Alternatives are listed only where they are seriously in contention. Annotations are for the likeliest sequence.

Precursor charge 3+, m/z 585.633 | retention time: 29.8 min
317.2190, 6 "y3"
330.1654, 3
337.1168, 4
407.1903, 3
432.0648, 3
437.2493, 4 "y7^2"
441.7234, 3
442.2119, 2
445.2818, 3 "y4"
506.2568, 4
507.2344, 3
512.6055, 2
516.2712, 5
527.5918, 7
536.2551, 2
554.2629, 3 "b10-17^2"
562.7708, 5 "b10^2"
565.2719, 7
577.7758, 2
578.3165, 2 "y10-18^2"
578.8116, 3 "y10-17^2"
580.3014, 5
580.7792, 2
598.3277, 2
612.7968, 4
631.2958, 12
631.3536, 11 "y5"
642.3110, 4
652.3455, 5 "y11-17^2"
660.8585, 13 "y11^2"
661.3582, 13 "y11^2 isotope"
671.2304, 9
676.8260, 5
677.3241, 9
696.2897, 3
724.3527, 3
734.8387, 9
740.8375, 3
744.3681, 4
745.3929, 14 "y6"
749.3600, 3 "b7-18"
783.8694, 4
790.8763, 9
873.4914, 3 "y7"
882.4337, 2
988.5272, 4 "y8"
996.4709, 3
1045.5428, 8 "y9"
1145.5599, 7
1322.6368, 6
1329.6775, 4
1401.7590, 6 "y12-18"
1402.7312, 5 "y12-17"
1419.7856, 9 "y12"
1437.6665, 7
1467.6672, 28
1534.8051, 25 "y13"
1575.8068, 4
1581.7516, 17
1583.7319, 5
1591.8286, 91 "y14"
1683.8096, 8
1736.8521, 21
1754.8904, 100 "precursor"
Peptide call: YGDVFKGDKNWQGIK, near certain
Elemental formula: C81H119N21O23
Calculated mass: 1753.8788 Da
Intensity explained: 57%
Cleavages seen: 11 of 14
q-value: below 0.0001
Source protein: Aconitate hydratase (acnA, A0A0H3CE29)
Species: Caulobacter vibrioides
Measured neutral mass: 1753.877 Da
Residues the ladder does not order: F5-K6, G13-K15
Likely interfering peptide: ATLDEQVDHIDFHGR, 3+, precursor 584.95. Ions: y4 516.2712, y5 631.2958, y8 996.4709, y12 1467.6672

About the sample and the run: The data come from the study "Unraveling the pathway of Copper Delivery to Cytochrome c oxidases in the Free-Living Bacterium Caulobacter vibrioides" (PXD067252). Sample origin: Caulobacter vibrioides NA1000. Recorded for this sample: strain: NA1000; material: whole cells. The proteins had been digested by trypsin. The instrument used was timsTOF Pro.